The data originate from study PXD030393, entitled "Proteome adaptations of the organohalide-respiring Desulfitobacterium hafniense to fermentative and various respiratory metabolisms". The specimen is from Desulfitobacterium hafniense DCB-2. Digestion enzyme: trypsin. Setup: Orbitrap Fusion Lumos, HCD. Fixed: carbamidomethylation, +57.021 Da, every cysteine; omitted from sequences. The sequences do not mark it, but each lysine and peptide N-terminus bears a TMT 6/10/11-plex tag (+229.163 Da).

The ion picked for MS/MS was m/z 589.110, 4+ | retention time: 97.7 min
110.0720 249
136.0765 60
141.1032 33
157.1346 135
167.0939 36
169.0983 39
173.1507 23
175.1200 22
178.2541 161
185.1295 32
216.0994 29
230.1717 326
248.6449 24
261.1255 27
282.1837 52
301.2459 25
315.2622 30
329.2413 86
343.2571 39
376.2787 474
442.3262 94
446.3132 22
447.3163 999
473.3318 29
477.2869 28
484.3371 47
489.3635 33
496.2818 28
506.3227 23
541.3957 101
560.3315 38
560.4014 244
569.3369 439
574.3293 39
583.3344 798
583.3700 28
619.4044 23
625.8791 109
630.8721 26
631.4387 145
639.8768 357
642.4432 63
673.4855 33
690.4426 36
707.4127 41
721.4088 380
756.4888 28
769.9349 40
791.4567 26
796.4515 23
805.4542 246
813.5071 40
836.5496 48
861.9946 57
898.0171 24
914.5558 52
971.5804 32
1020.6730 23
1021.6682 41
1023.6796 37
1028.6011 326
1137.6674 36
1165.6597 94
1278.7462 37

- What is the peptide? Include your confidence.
  VIVTGGGTGGHIYPALAIAK
Match confidence: near certain

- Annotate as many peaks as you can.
  110.0720 (immonium H); 136.0765 (immonium Y); 141.1032 (int PA-CO); 157.1346 (int AL-CO); 169.0983 (int PA); 185.1295 (int AL); 216.0994 (int TGG); 230.1717 (whole tag); 261.1255 (int YP); 282.1837 (int PAL); 301.2459 (a1); 329.2413 (b1); 376.2787 (y1); 442.3262 (b2); 447.3163 (y2); 541.3957 (b3); 560.4014 (y3); 574.3293 (b11-H2O^2); 583.3344 (b11^2); 630.8721 (b12-H2O^2); 631.4387 (y4); 639.8768 (b12^2); 642.4432 (b4); 721.4088 (b13^2); 756.4888 (b6); 769.9349 (b14^2); 796.4515 (b15-H2O^2); 805.4542 (b15^2); 813.5071 (b7); 861.9946 (b16^2); 898.0171 (y17-H2O^2); 914.5558 (b8); 971.5804 (b9); 1028.6011 (b10); 1137.6674 (a11); 1165.6597 (b11); 1278.7462 (b12)

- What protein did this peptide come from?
  UDP-N-acetylglucosamine--N-acetylmuramyl-(pentapeptide) pyrophosphoryl-undecaprenol N-acetylglucosamine transferase (murG, B8FT56), residues 3 to 22.

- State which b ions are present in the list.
  b1, b2, b3, b4, b6, b7, b8, b9, b10, b11, b12, b13, b14, b15 and b16.

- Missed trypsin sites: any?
  Missed sites: 0.

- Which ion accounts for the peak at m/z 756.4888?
  The annotation at m/z 756.4888 is b6, which stands for the first 6 residues (VIVTGG), charge 1+.